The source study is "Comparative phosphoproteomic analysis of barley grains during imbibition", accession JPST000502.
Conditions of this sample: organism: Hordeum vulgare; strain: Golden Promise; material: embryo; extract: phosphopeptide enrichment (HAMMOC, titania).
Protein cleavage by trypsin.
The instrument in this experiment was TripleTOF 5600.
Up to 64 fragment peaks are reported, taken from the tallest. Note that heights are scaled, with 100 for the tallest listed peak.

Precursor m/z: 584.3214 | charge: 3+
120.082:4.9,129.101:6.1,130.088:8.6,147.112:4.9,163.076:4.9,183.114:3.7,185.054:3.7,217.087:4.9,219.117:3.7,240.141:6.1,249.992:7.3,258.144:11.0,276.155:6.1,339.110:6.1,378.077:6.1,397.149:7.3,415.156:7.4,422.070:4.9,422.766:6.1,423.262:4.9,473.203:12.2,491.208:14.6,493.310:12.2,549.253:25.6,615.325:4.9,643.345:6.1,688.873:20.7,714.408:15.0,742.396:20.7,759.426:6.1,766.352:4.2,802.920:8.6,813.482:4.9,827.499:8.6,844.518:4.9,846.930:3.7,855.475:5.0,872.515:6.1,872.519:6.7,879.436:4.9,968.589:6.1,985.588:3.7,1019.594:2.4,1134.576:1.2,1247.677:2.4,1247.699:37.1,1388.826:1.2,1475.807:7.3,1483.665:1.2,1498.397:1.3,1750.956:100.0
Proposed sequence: RRPYSVILFDEVEK
Confidence: 0.99
Molecular formula: C80H127N21O23
Precursor error: +0.6 ppm
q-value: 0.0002
Residues whose order the peaks leave open: R1-V6, F9-D10
Identified fragments: imm(F) (120.082), y1-H2O (129.101), y1-NH3 (130.088), y1 (147.112), y2-H2O (258.144), y2 (276.155), b8^2 (493.310), b11^2 (688.873), b6-NH3 (742.396), b6 (759.426), y6 (766.352), b13^2 (802.920), a7 (844.518), b7-NH3 (855.475), b7 (872.515), y7 (879.436), b8 (985.588), b10 (1247.699), b12 (1475.807), precursor (1750.956)